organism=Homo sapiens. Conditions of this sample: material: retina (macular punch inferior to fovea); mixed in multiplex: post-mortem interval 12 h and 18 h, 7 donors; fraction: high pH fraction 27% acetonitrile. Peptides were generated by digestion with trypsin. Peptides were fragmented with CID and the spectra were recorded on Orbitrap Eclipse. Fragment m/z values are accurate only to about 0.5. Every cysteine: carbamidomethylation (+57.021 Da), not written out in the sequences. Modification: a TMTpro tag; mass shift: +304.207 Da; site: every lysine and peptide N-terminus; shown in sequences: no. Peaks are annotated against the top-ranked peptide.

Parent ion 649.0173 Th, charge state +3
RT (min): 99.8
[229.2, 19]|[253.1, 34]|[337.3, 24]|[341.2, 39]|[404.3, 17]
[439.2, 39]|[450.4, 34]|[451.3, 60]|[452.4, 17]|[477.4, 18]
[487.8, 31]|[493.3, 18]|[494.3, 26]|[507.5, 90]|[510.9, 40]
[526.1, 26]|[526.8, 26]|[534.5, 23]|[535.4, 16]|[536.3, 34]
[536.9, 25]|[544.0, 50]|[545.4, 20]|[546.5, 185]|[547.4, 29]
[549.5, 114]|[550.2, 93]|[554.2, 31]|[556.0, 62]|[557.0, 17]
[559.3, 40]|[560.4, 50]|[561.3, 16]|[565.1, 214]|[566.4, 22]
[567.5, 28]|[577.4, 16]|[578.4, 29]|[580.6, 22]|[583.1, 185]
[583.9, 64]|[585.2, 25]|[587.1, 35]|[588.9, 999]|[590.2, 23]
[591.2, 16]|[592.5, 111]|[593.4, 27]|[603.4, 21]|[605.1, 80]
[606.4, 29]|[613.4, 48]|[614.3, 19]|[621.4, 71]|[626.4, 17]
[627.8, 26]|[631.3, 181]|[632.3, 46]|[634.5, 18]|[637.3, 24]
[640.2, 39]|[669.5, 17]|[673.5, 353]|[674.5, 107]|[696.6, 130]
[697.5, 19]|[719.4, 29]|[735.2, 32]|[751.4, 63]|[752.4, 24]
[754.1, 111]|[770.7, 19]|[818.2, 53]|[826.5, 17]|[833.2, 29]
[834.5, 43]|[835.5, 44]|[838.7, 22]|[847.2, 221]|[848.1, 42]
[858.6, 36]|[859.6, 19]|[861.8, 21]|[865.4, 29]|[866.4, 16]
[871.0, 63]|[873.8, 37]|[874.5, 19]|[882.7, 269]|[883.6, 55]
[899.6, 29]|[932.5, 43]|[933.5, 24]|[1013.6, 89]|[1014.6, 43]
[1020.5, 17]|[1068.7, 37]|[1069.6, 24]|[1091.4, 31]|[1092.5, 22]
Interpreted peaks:
253.1 y2 +AY
439.2 y3 +W
554.2 y4 +D
835.5 y7 +PAI
932.5 y8 +P
560.4 b3 +LAA
673.5 b4 +L
899.6 b6 +PE
1013.6 b7 +N
507.5 b7 2+
696.6 b11 2+
754.1 b12 2+ +D
847.2 b13 2+ +W
882.7 b14 2+ +A
631.3 b10-H2O 2+ or b10-NH3 2+
561.3 b3 isotope
674.5 b4 isotope
933.5 y8 isotope
1014.6 b7 isotope
Likeliest peptide: LAALPENPPAIDWAY
Confidence: very likely
Modifications: only the fixed ones; Chemical formula: C86[13C]7H138N18[15N]2O25; Error: -0.9 ppm; Matched intensity: 31%; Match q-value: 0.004; Protein: ATP synthase peripheral stalk subunit d, mitochondrial (ATP5PD, O75947); Residues: 42-56; Species: Homo sapiens; Precursor neutral mass: 1944.030 Da; Termini: one end was not made by the enzyme; Residues the ladder does not order: L1-A3, P5-E6, P9-I11